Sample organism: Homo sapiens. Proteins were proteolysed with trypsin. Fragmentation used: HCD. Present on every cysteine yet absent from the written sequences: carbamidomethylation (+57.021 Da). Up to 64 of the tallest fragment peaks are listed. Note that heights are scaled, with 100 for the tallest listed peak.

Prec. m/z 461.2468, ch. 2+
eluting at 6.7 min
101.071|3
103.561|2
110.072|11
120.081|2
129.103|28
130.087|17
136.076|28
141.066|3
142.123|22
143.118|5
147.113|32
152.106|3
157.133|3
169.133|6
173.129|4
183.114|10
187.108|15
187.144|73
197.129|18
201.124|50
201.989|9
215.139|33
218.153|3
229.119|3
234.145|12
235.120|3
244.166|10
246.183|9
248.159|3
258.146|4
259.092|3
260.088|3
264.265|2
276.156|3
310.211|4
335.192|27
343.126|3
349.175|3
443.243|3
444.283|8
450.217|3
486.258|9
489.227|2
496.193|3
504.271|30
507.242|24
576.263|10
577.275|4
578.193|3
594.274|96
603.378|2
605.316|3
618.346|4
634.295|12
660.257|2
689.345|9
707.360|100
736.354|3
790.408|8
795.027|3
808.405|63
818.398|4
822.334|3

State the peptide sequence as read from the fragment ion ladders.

For precursor m/z 461.2468 and charge 2+: neutral mass 920.479 Da.

y series, read from the C-terminus, beginning at water plus a proton (19.018):
y1 147.113: +128.095 = K
y2 234.145: +87.032 = S
y3 349.175: +115.030 = tentatively D
y4 450.217: +101.042 = T
y5 507.242: +57.025 = G
y6 594.274: +87.032 = S
y7 707.360: +113.086 = L/I
y8 808.405: +101.045 = T
Remaining mass between the last y ion and MH+: 113.08 = L/I

The steps fix LTLSGT{115.030}SK, where a mass stands for residues that they leave open. Leu and Ile weigh the same, so both are written L.

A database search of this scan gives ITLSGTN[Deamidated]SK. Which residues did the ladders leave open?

N[Deamidated] weighs 115.027, for the gap of 115.030.
The whole peptide comes to 920.481 Da, against 920.479 measured.

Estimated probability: 0.99
Peak annotations: 707.360 = y7+, 594.274 = y6+, 187.144 = a2+, 808.405 = y8+, 201.124 = LS internal, 215.139 = b2+, 147.113 = y1+, 129.103 = y1-H2O+, 507.242 = y5+, 197.129 = b2-H2O+, 130.087 = y1-NH3+, 234.145 = y2+, 576.263 = y6-H2O+, 183.114 = LS-H2O internal, 689.345 = y7-H2O+, 173.129 = LS-CO internal, 258.146 = LSG internal, 310.211 = b3-H2O+, 349.175 = y3+, 450.217 = y4+, 489.227 = y5-H2O+